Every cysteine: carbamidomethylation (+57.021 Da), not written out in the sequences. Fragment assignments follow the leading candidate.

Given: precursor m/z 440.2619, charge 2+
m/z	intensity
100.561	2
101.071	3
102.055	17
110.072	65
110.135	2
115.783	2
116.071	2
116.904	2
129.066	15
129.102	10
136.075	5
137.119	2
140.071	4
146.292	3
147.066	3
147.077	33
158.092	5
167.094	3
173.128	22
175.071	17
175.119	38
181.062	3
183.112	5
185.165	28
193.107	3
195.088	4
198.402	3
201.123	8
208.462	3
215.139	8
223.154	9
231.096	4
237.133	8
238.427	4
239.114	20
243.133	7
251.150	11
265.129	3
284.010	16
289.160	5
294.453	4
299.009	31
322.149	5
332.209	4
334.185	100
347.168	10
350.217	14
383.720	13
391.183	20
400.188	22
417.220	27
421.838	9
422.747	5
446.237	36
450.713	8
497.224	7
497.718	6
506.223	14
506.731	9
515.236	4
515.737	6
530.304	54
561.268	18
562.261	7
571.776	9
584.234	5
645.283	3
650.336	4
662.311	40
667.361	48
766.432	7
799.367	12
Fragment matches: 101.071 imm. Q; 110.072 imm. H; 158.092 y1-NH3+; 175.119 y1+; 185.165 a2+; 223.154 HL-CO internal; 237.133 VH internal; 251.150 HL internal; 289.160 y2+; 332.209 b3-H2O+; 334.185 y5++; 350.217 b3+; 383.720 y6++; 417.220 y3+; 530.304 y4+; 650.336 y5-NH3+; 667.361 y5+; 766.432 y6+
Best candidate: LVHLQNR (99%)
Error: +0.7 ppm; Intensity explained: 46%; From protein: HTH cro/C1-type domain-containing protein (VC_A0271, Q9KMP9); Protein's organism: Vibrio cholerae; Measured neutral mass: 878.509 Da
Probably co-isolated: SSIETHTDVGDR, charge 3, m/z 439.54; its peaks: 175.071 b2+; 347.168 y3+; 446.237 y4+; 662.311 y6+; 799.367 y7+

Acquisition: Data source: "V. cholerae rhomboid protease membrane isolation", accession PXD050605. Taxon: Vibrio cholerae O1 biovar El Tor str. N16961. Conditions of this sample: strain: N16961; material: membrane fraction; fraction: gel band 10. Protease for the digest: trypsin. Analysis was carried out on Orbitrap Fusion Lumos.